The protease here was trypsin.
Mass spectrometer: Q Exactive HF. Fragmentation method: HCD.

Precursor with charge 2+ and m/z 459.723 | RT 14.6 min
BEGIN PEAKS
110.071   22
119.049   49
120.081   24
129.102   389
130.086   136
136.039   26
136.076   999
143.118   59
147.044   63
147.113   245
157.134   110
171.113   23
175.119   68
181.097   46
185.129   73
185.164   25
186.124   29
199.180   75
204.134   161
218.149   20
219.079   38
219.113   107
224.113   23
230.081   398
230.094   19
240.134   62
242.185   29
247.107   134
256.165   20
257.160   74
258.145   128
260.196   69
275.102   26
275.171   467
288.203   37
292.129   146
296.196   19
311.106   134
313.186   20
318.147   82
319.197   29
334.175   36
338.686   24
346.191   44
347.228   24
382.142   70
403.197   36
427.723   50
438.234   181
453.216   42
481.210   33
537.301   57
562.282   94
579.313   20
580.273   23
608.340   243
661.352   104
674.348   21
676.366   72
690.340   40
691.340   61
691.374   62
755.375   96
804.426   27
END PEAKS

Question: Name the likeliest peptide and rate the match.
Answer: YM(ox)AVYQK (99%)

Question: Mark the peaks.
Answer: 147.11 (y1); 275.17 (y2); 438.23 (y3); 537.30 (y4); 608.34 (y5); 755.38 (y6); 311.11 (b2); 382.14 (b3); 481.21 (b4); 129.10 (y1-H2O); 130.09 (y1-NH3); 257.16 (y2-H2O); 258.15 (y2-NH3); 691.37 (y6-CH4SO); 247.11 (b2-CH4SO); 318.15 (b3-CH4SO); 580.27 (b5-CH4SO); 453.22 (a4); 427.72 (precursor-CH4SO 2+); 143.12 (int AV-CO); 171.11 (int AV); 219.08 (int M(ox)A); 292.13 (int YQ); 334.18 (int AVY); 136.08 (immonium Y)